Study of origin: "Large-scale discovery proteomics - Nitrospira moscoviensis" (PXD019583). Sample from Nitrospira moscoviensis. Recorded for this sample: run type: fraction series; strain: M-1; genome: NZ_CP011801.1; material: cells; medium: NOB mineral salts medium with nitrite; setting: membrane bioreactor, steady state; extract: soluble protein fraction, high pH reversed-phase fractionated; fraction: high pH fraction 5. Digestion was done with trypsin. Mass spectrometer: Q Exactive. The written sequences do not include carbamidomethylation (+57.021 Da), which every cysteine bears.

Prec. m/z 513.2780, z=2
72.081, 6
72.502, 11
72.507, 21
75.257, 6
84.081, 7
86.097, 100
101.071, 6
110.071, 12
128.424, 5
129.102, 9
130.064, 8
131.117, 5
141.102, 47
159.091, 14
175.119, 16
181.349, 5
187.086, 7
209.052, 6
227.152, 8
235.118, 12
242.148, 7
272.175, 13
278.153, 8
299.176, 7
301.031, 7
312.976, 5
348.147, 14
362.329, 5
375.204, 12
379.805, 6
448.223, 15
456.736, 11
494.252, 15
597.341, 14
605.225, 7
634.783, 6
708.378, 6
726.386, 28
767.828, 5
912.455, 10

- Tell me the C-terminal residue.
  The residue is arginine (R).

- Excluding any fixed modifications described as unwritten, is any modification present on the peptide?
  Nope.

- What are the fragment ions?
  y1 +R: 175.119
y5: 597.341
y5^2: 299.176
y6 +E: 726.386
y7 +W: 912.455
y7^2: 456.736
y6-H2O: 708.378
y7-NH3^2: 448.223
a2: 272.175
imm V: 72.081
imm L/I: 86.097
imm H: 110.071
imm W: 159.091

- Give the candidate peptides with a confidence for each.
  1. IWESHVVR - probable, 95%

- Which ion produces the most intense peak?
  Assignment for m/z 86.097: imm L/I, i.e. the immonium ion of leucine or isoleucine.